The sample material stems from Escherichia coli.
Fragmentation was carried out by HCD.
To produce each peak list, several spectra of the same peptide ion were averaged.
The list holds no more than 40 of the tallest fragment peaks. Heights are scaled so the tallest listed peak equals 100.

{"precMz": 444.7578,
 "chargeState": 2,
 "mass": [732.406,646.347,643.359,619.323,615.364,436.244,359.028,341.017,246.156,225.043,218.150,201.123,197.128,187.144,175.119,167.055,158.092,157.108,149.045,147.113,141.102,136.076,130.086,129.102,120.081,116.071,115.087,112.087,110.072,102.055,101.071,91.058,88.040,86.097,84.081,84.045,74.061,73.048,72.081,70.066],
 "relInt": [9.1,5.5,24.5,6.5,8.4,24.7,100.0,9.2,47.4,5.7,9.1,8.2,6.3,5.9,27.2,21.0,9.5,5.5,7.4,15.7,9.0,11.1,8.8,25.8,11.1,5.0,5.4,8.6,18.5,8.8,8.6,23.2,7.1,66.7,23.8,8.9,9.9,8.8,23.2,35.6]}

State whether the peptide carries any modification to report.
Nope.

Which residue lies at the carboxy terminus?
That is arginine (R).

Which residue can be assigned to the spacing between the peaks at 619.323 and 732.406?
The gap equals 113.083 and corresponds to leucine or isoleucine (L/I), which has a residue mass of 113.084.

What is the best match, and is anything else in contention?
{"RLMLEAR": 0.99}

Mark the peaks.
- 175.119: y1 +R
- 246.156: y2 +A
- 619.323: y5 +MLE
- 732.406: y6 +L
- 643.359: b5
- 157.108: y1-H2O
- 158.092: y1-NH3
- 615.364: a5
- 436.244: precursor-NH3^2+
- 84.045: imm. E-H2O
- 86.097: imm. L/I
- 102.055: imm. E
- 112.087: imm. R-NH3

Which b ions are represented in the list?
b5.

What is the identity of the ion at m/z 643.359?
m/z 643.359 is b5: the first 5 residues (RLMLE), charge 1+.

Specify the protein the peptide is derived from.
Pyridoxine 5'-phosphate synthase (pdxJ, P0A794), residues 236 to 242.